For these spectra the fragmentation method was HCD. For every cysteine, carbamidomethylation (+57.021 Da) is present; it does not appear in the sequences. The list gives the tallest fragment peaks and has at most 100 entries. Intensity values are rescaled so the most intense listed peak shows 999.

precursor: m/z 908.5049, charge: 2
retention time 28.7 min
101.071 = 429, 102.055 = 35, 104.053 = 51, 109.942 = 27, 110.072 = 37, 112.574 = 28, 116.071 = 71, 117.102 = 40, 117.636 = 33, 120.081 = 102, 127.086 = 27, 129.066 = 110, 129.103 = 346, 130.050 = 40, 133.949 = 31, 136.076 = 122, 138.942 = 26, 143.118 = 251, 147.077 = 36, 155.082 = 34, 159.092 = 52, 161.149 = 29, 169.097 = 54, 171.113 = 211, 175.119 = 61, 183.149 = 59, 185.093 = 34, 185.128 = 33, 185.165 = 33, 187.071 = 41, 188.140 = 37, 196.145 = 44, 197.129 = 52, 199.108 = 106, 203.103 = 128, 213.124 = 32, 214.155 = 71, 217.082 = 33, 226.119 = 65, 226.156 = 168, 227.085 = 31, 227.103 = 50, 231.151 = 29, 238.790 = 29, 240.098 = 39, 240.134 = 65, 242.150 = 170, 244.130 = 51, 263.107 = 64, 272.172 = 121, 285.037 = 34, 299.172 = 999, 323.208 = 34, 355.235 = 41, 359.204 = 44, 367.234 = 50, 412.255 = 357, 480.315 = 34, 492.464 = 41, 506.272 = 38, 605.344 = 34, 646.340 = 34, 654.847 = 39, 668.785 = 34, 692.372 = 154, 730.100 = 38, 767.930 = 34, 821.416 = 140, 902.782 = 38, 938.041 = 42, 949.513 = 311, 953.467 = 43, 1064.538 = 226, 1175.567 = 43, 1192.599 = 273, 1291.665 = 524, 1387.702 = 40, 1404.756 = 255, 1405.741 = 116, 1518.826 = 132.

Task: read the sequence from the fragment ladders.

Precursor m/z 908.5049, charge 2+, neutral mass 1814.995 Da.

Take water plus a proton (19.018) as the start and read the y series from the C-terminus:
y1 175.119: +156.101 = R
y2 272.172: +97.053 = P
y3 359.204: +87.032 = S
y4 506.272: +147.068 = F
y5 605.344: +99.072 = V
y6 692.372: +87.028 = S
y7 821.416: +129.044 = E
y8 949.513: +128.097 = K
y9 1064.538: +115.025 = D
y10 1192.599: +128.061 = Q
y11 1291.665: +99.066 = V
y12 1404.756: +113.091 = L/I
Step from the final y ion to the whole peptide (MH+): 411.25 = a stretch that the mass alone does not identify

Beginning at a proton (1.007), read the b ions from the N-terminus:
b2 171.113: +170.106 = a gap that may be A + V, or G + L/I (this step gives no order)
b3 299.172: +128.059 = Q
b4 412.255: +113.083 = L/I

That gives <170.106>QLLVQDKESVFSPR; these steps do not settle the rest. L is written for L/I.

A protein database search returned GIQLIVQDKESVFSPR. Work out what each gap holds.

The gap of 170.106 is GI, calculated 170.106.
Whole peptide: calculated 1814.989 Da, measured 1814.995.

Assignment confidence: confident
Annotation: 299.172 = b3+; 1291.665 = y11+; 101.071 = imm Q; 412.255 = b4+; 949.513 = y8+; 1192.599 = y10+; 1404.756 = y12+; 143.118 = a2+; 1064.538 = y9+; 171.113 = b2+; 242.150 = IQ internal; 692.372 = y6+; 821.416 = y7+; 272.172 = y2+; 120.081 = imm F; 214.155 = IQ-CO internal; 175.119 = y1+; 244.130 = DK internal; 359.204 = y3+; 1175.567 = y10-NH3+; 355.235 = IQL internal; 506.272 = y4+; 102.055 = imm E; 646.340 = y11++; 185.093 = SP internal; 605.344 = y5+; 217.082 = ES internal